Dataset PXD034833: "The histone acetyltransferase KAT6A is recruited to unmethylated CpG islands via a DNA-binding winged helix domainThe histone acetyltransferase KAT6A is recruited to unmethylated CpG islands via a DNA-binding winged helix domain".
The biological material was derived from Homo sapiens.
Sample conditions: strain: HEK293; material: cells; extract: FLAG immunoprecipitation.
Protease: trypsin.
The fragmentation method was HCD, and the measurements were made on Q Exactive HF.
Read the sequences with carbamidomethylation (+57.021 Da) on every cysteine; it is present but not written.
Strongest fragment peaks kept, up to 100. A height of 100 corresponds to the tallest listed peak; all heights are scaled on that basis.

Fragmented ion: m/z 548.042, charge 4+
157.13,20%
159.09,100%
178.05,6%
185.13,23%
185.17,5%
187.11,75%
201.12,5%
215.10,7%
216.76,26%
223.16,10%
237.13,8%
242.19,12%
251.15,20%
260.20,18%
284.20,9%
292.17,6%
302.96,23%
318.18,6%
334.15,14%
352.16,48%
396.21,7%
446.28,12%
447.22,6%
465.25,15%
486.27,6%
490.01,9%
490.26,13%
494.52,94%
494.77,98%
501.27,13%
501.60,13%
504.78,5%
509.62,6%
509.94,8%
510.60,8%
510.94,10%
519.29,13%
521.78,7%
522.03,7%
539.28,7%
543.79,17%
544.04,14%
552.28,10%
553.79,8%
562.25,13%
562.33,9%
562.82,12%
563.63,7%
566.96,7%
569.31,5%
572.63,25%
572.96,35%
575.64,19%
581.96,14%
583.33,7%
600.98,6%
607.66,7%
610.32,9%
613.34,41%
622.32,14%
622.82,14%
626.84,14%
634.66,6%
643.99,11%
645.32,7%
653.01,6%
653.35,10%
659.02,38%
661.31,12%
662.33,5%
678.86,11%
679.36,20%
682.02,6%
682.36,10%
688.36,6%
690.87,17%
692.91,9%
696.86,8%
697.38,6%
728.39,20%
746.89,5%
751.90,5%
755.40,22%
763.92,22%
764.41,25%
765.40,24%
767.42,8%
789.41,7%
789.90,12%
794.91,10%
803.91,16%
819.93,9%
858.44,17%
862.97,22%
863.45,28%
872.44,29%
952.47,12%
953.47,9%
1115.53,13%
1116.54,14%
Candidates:
  DVHLSKEQESRLPSHWLK (confidence 0.99)
Modified residues: none | Molecular formula: C97H153N29O29 | Calculated mass: 2188.1389 Da | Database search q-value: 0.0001 | Source protein: Protein polybromo-1 (PBRM1, Q86U86) | Protein positions: 1637-1654 | Stretches of unproven order: E9-L12, P13-S14, L17-K18
Peak annotations:
ion	m/z
imm W	159.09
y16++++ isotope	494.77
y16++++	494.52
a2	187.11
b3	352.16
y15+++	613.34
y16+++	659.02
b15++	872.44
y12++	755.40
y14++	862.97
y14+++	575.64
y2	260.20
precursor-NH3++++	543.79
y11++	690.87
b14++	803.91
b4	465.25
precursor-NH3++++ isotope	544.04
b3-H2O	334.15
y10++	626.84
b15+++	581.96
y17++++	519.29
y2-H2O	242.19
y3	446.28
b16+++	643.99
y11-NH3++	682.36
b5	552.28
b14-H2O++	794.91
y6	767.42
b2	215.10
b7-H2O++	396.21
y4++	292.17
int ESRL	486.27
Probably co-isolated: LAVLKYYKVDENGK, charge 3, m/z 547.31; its peaks: b2 185.13, b3 284.20, y3 318.18, y4 447.22, y5 562.25, y6 661.31, y7 789.41, y8 952.47